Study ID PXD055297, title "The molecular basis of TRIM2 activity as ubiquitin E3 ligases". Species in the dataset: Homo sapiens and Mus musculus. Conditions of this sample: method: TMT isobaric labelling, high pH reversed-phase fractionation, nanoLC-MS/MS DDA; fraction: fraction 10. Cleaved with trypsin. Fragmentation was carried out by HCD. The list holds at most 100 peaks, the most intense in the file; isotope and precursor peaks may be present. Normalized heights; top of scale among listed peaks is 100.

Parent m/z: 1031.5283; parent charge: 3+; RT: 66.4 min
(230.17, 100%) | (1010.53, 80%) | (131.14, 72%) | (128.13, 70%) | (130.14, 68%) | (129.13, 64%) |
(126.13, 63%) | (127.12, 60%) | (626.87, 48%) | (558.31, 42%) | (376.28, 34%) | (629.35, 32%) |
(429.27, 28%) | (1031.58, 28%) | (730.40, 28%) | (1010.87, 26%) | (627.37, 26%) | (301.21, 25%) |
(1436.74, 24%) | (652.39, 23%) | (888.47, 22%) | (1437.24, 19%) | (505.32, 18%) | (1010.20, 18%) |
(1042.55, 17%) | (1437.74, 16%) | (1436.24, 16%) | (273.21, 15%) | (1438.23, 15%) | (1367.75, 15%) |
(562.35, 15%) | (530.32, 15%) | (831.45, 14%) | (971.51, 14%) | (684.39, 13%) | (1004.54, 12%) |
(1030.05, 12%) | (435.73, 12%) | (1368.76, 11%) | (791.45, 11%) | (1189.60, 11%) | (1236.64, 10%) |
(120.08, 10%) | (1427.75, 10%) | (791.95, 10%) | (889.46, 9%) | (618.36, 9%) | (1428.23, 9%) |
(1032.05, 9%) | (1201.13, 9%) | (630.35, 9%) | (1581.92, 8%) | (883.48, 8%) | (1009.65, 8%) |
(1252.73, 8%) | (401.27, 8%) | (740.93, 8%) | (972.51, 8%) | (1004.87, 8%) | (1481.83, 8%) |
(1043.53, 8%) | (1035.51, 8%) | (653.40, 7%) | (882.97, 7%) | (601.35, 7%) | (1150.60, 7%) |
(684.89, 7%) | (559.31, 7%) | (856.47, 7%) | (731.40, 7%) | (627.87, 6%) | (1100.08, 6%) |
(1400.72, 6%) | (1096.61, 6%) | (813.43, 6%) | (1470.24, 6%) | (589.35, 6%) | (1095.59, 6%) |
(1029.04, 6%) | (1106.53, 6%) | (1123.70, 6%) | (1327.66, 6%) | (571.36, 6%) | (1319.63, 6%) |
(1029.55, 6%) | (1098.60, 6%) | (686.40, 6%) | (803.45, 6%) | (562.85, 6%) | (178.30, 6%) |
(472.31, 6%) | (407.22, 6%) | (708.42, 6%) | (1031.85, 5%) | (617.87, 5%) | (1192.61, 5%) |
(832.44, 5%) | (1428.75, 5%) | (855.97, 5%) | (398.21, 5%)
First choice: [TMT6plex]-AQEATTGM[Oxidation]AFEETIDENK[TMT6plex]FEK[TMT6plex]
Conf.: firm
Mods: a TMT 6/10/11-plex tag on the N-terminus, oxidation on M8, a TMT 6/10/11-plex tag on K18 and a TMT 6/10/11-plex tag on K21; Elemental formula: C126[13C]12H217N28[15N]3O46S; Monoisotopic mass: 3091.5628 Da; Error: +0.1 ppm; Matched intensity: 69%; Species: Mus musculus; Measured neutral mass: 3091.563 Da; Stretches of unproven order: F10-E11
Peaks accounted for:
y1	376.28
y2	505.32
y3	652.39
y4	1009.65
y5	1123.70
y5^2+	562.35
y6	1252.73
y6^2+	626.87
y7	1367.75
y7^2+	684.39
y8^2+	740.93
y9^2+	791.45
y10^2+	855.97
b1	301.21
b2	429.27
b3	558.31
b4	629.35
b5	730.40
b6	831.45
b7	888.47
b8	1035.51
b9	1106.53
y6-18^2+	617.87
y6-17^2+	618.36
b6-18	813.43
b8-64	971.51
a1	273.21
a2	401.27
a3	530.32
a4	601.35
a6	803.45
prec-64^3+	1010.20
int. NK[TMT6plex]	472.31
imm(F)	120.08
intact tag	230.17
reporter ion	126.13
reporter ion	127.12
reporter ion	128.13
reporter ion	129.13
reporter ion	130.14
reporter ion	131.14
b3 M+1	559.31
y5^2+ M+1	562.85
y6^2+ M+1	627.37
y6^2+ M+2	627.87
b4 M+1	630.35
y3 M+1	653.40
y7^2+ M+1	684.89
b5 M+1	731.40
y9^2+ M+1	791.95
y10^2+ M+1	856.47
b7 M+1	889.46
b8-64 M+1	972.51
y7 M+1	1368.76